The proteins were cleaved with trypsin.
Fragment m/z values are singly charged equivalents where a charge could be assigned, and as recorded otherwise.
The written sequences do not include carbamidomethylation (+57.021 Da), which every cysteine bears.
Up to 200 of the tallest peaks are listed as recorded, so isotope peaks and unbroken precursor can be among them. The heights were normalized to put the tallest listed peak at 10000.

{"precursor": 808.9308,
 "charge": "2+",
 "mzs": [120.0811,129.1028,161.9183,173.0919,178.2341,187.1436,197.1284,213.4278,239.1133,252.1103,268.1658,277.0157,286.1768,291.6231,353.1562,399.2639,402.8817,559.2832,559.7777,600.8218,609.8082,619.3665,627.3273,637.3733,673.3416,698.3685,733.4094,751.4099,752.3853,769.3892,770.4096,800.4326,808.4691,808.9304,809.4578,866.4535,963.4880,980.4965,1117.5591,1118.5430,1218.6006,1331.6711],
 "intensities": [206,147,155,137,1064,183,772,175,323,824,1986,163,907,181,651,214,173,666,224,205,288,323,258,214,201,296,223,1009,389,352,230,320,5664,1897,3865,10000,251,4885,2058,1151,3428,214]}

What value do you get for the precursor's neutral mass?
1615.847 Da; that is (m/z − 1.00728) times 2.

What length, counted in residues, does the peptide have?
Its length is 15 residues.

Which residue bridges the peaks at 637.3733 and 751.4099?
The interval measures 114.0366 and matches asparagine (N), residue mass 114.0429.

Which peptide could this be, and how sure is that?
LTALTHNPAASAFFR
Certainty: 99%

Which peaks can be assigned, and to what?
120.0811 is Imm-F | 173.0919 is internal TA | 187.1436 is a2 | 197.1284 is b2-H2O | 239.1133 is internal TH | 252.1103 is internal HN | 268.1658 is b3-H2O | 286.1768 is b3 | 353.1562 is internal THN | 399.2639 is b4 | 559.2832 is y10 2+ | 609.8082 is y11 2+ | 619.3665 is b6-H2O | 627.3273 is y5 | 637.3733 is b6 | 698.3685 is y6 | 733.4094 is b7-H2O | 751.4099 is b7 | 752.3853 is y14 2+ | 769.3892 is y7 | 800.4326 is p-NH3 2+ | 808.9304 is p 2+ | 866.4535 is y8 | 963.4880 is y9-NH3 | 980.4965 is y9 | 1117.5591 is y10 | 1218.6006 is y11 | 1331.6711 is y12

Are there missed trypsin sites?
Zero.